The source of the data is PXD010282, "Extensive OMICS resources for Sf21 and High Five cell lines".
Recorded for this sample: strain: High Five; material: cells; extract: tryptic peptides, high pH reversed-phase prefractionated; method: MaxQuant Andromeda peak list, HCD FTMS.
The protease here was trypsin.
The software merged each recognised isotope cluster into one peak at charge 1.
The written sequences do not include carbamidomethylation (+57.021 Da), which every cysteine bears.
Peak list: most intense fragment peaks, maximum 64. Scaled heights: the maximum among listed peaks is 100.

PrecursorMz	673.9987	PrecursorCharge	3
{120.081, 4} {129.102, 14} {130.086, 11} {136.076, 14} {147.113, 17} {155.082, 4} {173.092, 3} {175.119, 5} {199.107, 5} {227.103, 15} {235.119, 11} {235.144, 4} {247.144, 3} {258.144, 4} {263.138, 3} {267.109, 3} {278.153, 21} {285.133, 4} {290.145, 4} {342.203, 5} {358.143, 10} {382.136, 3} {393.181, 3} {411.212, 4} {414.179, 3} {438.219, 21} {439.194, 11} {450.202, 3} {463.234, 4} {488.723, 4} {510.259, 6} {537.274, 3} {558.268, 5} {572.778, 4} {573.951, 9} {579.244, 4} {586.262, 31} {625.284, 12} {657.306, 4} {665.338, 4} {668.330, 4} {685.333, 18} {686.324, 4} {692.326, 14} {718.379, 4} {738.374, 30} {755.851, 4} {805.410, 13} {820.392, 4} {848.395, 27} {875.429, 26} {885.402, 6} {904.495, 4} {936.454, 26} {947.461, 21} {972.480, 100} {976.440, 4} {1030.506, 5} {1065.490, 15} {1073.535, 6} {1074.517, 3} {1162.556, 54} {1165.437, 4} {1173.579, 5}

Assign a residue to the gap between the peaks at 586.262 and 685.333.
The separation is 99.071, consistent with valine (V) at residue mass 99.068.

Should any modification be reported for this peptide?
Modifications to report: none.

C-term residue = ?
That is lysine (K).

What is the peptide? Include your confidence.
ATEHFVYVTPHIDFSEK
Probability: 99%
Other contenders: none

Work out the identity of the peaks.
y8	972.480
b5	586.262
y6	738.374
b7	848.395
y7	875.429
b8	947.461
y7^2	438.219
b6	685.333
y1	147.113
Imm-Y	136.076
y1-18	129.102
y5	625.284
b4	439.194
int(PH)	235.119
y1-17	130.086
y4	510.259
y9	1073.535
int(TP)	199.107
b9-18	1030.506
a5	558.268
y11^2	668.330
int(PHID)	463.234
int(VY-28)	235.144
b2-18	155.082
Imm-F	120.081
int(HF)	285.133
y2-18	258.144
b14-18^2	820.392
y9^2	537.274
int(EH)	267.109
b2	173.092
int(EHF)	414.179
int(FV)	247.144
int(VY)	263.138

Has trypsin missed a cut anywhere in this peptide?
Count: 0.